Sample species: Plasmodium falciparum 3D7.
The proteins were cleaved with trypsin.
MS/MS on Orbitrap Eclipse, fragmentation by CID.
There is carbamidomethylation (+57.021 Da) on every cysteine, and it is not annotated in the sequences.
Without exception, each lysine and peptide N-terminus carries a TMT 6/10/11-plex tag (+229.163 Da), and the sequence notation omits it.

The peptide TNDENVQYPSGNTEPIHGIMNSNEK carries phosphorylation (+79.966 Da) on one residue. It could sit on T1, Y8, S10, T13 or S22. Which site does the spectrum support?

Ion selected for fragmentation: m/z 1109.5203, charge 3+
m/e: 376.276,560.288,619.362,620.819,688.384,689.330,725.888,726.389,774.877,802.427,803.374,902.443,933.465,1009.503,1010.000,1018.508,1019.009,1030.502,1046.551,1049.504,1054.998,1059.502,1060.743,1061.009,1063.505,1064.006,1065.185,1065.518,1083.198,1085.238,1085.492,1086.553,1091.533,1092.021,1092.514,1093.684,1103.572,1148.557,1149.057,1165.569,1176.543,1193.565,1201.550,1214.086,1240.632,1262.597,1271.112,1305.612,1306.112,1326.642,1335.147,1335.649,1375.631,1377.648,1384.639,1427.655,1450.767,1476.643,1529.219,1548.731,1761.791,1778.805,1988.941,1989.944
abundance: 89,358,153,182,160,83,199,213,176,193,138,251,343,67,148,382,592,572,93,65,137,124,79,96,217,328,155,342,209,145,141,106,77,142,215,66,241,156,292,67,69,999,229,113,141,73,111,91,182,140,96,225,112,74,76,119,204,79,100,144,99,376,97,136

The site of modification is S22; the peptide is TNDENVQYPSGNTEPIHGIMNS[+79.9663]NEK. With the modification on S22 there is a fit to y11 2+ at 774.877, b17 2+ at 1063.505 and y8 at 1201.550; with it on T13 there is not. The signal assigned to b17 2+ at 1063.505, y8 at 1201.550 and b14 at 1778.805 is compatible with S22 and not with S10. The site that agrees with b8 at 1193.565, y8 at 1201.550 and b14 at 1778.805 is S22 and not Y8.

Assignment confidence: almost certain
Ions assigned:
376.276  y1
560.288  b3
619.362  y3
620.819  y9-H3PO4 2+
688.384  y4-H3PO4
689.330  b4
725.888  y11-H3PO4 2+
726.389  y11-H3PO4 2+ isotope
774.877  y11 2+
802.427  y5-H3PO4
803.374  b5
902.443  b6
933.465  y6-H3PO4
1018.508  y17-H3PO4 2+
1019.009  y17-H3PO4 2+ isotope
1030.502  b7
1046.551  y7-H3PO4
1054.998  b17-NH3 2+
1063.505  b17 2+
1064.006  b17 2+ isotope
1092.021  b18 2+
1092.514  b18 2+ isotope
1103.572  y8-H3PO4
1148.557  b19 2+
1149.057  b19 2+ isotope
1165.569  a8
1176.543  b8-NH3
1193.565  b8
1201.550  y8
1214.086  b20 2+
1240.632  y9-H3PO4
1262.597  y20 2+
1305.612  b22-H3PO4 2+
1306.112  b22-H3PO4 2+ isotope
1335.147  y22-H3PO4 2+
1335.649  y22-H3PO4 2+ isotope
1375.631  y22-NH3 2+
1377.648  b10
1450.767  y11-H3PO4
1761.791  b14-NH3
1778.805  b14
1988.941  b16
1989.944  b16 isotope